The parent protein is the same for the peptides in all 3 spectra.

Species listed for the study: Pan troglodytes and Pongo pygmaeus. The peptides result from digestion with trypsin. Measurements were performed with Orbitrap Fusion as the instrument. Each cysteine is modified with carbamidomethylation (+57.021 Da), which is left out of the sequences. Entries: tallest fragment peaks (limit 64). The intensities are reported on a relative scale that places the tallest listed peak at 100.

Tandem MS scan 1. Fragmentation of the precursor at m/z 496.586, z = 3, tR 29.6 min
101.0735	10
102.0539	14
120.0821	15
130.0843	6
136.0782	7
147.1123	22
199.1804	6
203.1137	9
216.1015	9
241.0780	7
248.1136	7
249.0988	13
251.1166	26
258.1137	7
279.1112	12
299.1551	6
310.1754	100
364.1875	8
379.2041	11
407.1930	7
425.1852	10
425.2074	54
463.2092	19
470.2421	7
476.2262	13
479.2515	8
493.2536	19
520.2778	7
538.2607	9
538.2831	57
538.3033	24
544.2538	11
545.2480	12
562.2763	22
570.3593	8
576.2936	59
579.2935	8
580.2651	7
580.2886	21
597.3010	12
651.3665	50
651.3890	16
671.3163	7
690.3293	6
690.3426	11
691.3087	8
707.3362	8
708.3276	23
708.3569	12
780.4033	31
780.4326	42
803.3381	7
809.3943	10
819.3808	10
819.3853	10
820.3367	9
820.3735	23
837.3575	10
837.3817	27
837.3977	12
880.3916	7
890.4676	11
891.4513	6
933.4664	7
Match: QHLGGSQELLN(+0.98)YK (prob. 99%)
Fragment annotation:
  102.0539 imm E
  130.0843 y_1-NH3
  136.0782 imm Y
  147.1123 y_1
  248.1136 b_2-H2O
  249.0988 b_2-NH3
  310.1754 y_2
  379.2041 b_3
  407.1930 y_3-H2O
  425.2074 y_3
  476.2262 b_5-NH3
  493.2536 b_5
  520.2778 y_4-H2O
  538.2831 y_4
  562.2763 b_6-H2O
  580.2886 b_6
  651.3665 y_5
  671.3163 b_12++
  690.3293 b_7-H2O
  691.3087 b_7-NH3
  780.4033 y_6
  819.3808 b_8-H2O
  820.3735 b_8-NH3
  837.3817 b_8
  890.4676 y_7-H2O
  891.4513 y_7-NH3

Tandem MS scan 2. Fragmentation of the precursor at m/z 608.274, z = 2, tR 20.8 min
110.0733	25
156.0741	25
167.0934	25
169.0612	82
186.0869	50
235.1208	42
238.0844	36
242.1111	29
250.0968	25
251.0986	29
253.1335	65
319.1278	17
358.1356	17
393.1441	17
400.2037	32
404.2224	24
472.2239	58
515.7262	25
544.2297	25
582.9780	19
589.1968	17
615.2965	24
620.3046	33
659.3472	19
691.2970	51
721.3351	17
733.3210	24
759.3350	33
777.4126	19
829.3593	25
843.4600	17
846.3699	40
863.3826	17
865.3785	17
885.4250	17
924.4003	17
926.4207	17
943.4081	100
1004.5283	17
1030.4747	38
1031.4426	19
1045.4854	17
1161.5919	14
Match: GQSPSGSSQFPH (prob. 99%)
Fragment annotation:
  110.0733 imm H
  156.0741 y_1
  169.0612 b_2-NH3
  186.0869 b_2
  235.1208 y_2-H2O
  242.1111 internal-PSG
  253.1335 y_2
  400.2037 y_3
  472.2239 y_9++
  515.7262 y_10++
  615.2965 y_5
  759.3350 y_7
  829.3593 y_8-NH3
  846.3699 y_8
  943.4081 y_9
  1030.4747 y_10

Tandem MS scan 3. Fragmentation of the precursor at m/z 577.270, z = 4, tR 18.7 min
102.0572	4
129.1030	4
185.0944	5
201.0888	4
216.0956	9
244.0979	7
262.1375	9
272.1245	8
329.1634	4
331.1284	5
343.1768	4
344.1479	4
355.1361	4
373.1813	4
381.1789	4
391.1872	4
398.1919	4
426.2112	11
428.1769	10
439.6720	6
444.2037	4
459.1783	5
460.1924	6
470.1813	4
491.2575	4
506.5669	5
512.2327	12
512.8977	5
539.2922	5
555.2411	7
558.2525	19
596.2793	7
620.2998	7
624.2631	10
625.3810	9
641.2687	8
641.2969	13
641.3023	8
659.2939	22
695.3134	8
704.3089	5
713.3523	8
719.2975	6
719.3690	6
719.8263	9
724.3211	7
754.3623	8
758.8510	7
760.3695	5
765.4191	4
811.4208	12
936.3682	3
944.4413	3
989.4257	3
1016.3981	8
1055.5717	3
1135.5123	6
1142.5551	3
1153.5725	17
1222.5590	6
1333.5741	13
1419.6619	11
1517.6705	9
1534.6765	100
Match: SQDQVTIPSQDQEHGHKEN(+0.98)K (prob. 98%)
Fragment annotation:
  129.1030 y_1-H2O
  216.0956 b_2
  262.1375 y_2
  331.1284 b_3
  391.1872 y_3
  428.1769 internal-PSQD
  444.2037 internal-DQVT
  459.1783 b_4
  512.2327 y_13+++
  558.2525 b_5
  641.2969 b_6-H2O
  659.2939 b_6
  713.3523 y_6
  754.3623 b_7-H2O
  758.8510 y_13-H2O++
  1222.5590 y_10
  1333.5741 y_11-NH3
  1517.6705 y_13-NH3
  1534.6765 y_13

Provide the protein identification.
Semenogelin-2 (SEMG2, P0C7A5, Pongo pygmaeus).

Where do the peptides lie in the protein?
GQSPSGSSQFPH (30-41), QHLGGSQELLNYK (98-110), SQDQVTIPSQDQEHGHKENK (445-464).

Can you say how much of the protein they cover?
Of the 581 residues in the protein, the peptides cover 45, or 8%.